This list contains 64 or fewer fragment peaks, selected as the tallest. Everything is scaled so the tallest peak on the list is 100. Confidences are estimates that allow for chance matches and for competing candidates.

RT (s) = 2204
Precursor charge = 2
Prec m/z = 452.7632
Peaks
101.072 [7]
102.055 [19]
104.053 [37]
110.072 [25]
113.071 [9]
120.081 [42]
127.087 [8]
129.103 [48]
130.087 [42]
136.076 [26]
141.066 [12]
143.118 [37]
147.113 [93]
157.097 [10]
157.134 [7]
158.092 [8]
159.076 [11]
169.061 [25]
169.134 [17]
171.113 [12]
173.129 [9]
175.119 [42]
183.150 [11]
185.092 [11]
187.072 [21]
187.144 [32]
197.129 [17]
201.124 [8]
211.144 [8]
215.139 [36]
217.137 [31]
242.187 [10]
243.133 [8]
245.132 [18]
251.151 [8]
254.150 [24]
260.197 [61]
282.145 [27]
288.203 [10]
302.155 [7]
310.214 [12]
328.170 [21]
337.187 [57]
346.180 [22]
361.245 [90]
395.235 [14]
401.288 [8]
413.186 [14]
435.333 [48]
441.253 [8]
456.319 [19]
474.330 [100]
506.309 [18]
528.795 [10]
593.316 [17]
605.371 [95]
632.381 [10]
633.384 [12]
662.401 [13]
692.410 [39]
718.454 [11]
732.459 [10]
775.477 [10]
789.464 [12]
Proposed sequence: EGLMLTLK
Probability: 99%
Mods: none; Error: +2.1 ppm; Share of listed intensity explained: 62%; Order not fixed by the main ion series: none
Peak identities:
m/z 474.330: y4
m/z 605.371: y5
m/z 147.113: y1
m/z 361.245: y3
m/z 260.197: y2
m/z 129.103: y1-H2O
m/z 130.087: y1-NH3
m/z 104.053: imm. M
m/z 143.118: int. GL-CO
m/z 215.139: int. LT
m/z 187.144: int. LT-CO
m/z 217.137: int. LM-CO
m/z 282.145: b3-H2O
m/z 169.061: b2-H2O
m/z 346.180: int. MLT
m/z 187.072: b2
m/z 328.170: int. MLT-H2O
m/z 456.319: y4-H2O
m/z 102.055: a1
m/z 245.132: int. LM
m/z 197.129: int. LT-H2O
m/z 413.186: b4-H2O
m/z 171.113: int. GL
m/z 159.076: a2
m/z 718.454: y6
m/z 775.477: y7
m/z 242.187: y2-H2O
m/z 302.155: int. GLM

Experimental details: Peptides were produced with trypsin as the protease. What were the spectra measured on? Q Exactive.